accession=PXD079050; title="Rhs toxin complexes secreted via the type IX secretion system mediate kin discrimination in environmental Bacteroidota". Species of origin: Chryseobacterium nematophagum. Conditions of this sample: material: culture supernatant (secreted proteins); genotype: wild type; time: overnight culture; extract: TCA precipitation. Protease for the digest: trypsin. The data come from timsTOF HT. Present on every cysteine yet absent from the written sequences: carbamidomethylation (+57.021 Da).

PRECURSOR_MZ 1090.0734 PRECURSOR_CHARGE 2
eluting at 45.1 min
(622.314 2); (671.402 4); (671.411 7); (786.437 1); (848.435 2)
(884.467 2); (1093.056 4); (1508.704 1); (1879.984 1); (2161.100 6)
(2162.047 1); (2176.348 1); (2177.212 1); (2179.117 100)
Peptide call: NWLAHNLGANTSLDPNTLVK as its M+1 isotope
Confidence: unlikely
Other candidates: NWLAHN(deam)LGANTSLDPNTLVK, unlikely; NWLAHNLGAN(deam)TSLDPNTLVK, unlikely
Precursor neutral mass: 2178.132 Da (M+1 peak)
Matched peaks, taking the likeliest candidate:
(622.314 2) [b5]; (671.402 4) [n/a]; (671.411 7) [y6]; (786.437 1) [y7]; (848.435 2) [n/a]
(884.467 2) [n/a]; (1093.056 4) [n/a]; (1508.704 1) [n/a]; (1879.984 1) [n/a]; (2161.100 6) [n/a]
(2162.047 1) [n/a]; (2176.348 1) [n/a]; (2177.212 1) [n/a]; (2179.117 100) [n/a]